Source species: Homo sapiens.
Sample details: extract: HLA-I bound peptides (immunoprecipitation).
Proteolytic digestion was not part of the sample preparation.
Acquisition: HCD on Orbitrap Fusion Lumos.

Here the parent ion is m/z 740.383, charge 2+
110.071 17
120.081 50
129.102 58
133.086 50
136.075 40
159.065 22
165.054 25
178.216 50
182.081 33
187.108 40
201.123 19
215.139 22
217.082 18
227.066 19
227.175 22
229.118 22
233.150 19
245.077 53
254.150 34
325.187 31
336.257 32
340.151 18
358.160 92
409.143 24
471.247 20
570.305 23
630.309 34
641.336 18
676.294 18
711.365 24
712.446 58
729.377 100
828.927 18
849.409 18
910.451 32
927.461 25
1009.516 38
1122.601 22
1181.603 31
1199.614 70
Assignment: EDLIVKDGLTDVY (0.99)
PTMs: none
Bonds covered: 6 of 12
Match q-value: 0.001
Source protein: Acetyl-CoA acetyltransferase, mitochondrial (ACAT1, P24752)
Location: 176-188
Taxon: Homo sapiens
Neutral mass: 1478.751 Da
Residues the ladder does not order: E1-D2, K6-D11
Ions assigned:
m/z 136.075: immonium Y
m/z 182.081: y1
m/z 217.082: a2
m/z 227.066: b2-H2O
m/z 245.077: b2
m/z 340.151: b3-H2O
m/z 358.160: b3
m/z 471.247: b4
m/z 641.336: b12-NH3(2+)
m/z 910.451: y8
m/z 1009.516: y9
m/z 1122.601: y10
m/z 1181.603: b11-H2O
m/z 1199.614: b11